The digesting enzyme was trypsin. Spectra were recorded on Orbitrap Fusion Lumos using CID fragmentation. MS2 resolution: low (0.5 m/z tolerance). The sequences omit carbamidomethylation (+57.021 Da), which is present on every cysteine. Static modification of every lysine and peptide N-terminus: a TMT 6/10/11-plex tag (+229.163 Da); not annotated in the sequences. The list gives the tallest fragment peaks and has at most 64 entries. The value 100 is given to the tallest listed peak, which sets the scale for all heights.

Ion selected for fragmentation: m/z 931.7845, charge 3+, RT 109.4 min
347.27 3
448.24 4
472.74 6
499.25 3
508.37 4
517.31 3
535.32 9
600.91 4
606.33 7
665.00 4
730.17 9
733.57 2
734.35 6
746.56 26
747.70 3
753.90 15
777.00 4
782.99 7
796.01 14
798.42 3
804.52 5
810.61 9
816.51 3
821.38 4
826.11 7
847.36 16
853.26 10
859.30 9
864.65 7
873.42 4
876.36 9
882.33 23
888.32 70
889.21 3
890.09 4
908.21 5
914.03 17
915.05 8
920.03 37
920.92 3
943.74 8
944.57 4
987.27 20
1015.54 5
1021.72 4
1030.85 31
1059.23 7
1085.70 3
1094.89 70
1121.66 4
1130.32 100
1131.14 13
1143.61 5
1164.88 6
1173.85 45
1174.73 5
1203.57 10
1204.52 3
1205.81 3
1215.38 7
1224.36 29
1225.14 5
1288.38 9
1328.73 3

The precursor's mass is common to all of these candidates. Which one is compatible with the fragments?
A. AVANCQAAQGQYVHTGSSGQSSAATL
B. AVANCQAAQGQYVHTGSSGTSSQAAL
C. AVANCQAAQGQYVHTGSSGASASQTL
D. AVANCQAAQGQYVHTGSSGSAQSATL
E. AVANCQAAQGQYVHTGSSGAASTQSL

The answer is AVANCQAAQGQYVHTGSSGAASTQSL, option E. Matched b and y fragment ions: 18 for A, 18 for B, 22 for C, 18 for D and 27 for E.

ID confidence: confident
Assignments: y3 347.27, y4 448.24, y5-H2O 517.31, y5 535.32, y6 606.33, y15++ 733.57, y8 734.35, b12++ 746.56, b13++ 796.01, y9 821.38, y17++ 826.11, b14++ 864.65, b6 873.42, y18++ 890.09, b16++ 943.74, b17++ 987.27, b8 1015.54, b18++ 1030.85, b19++ 1059.23, b20++ 1094.89, b21++ 1130.32, b9 1143.61, b22++ 1173.85, y13 1203.57, y13 isotope 1204.52, b23++ 1224.36, b24++ 1288.38, b11 1328.73